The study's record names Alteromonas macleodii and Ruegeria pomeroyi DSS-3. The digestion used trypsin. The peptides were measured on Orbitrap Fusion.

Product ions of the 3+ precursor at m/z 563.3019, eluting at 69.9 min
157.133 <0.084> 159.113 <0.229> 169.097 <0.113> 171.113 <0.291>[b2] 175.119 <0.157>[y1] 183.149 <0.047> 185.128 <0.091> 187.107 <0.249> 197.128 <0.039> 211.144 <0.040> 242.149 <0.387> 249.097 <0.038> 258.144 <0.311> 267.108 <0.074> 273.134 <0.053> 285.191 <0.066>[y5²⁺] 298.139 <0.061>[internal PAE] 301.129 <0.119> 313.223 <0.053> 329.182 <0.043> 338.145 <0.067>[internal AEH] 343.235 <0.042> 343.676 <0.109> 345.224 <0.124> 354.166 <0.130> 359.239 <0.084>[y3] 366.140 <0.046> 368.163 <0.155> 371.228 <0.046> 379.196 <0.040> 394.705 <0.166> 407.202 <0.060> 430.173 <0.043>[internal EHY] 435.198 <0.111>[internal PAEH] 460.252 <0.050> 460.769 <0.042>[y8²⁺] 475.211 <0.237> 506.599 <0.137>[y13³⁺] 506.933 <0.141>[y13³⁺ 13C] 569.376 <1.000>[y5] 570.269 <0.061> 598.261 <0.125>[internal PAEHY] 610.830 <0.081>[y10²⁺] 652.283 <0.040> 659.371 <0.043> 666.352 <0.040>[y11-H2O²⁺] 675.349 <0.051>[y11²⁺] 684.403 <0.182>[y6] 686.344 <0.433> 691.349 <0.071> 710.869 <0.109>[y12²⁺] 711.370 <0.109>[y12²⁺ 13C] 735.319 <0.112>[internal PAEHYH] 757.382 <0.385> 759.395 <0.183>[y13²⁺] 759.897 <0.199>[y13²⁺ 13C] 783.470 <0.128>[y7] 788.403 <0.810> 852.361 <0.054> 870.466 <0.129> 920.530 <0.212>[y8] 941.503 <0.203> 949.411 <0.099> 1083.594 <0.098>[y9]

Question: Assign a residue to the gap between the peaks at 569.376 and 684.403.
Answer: With a residue mass of 115.027, aspartate (D) matches the gap of 115.027.

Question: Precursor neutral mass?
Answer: 1686.884 Da; that is (m/z − 1.00728) times 3.

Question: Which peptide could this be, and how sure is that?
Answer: AVPAEHYHVDPILAR (very strong, 99%)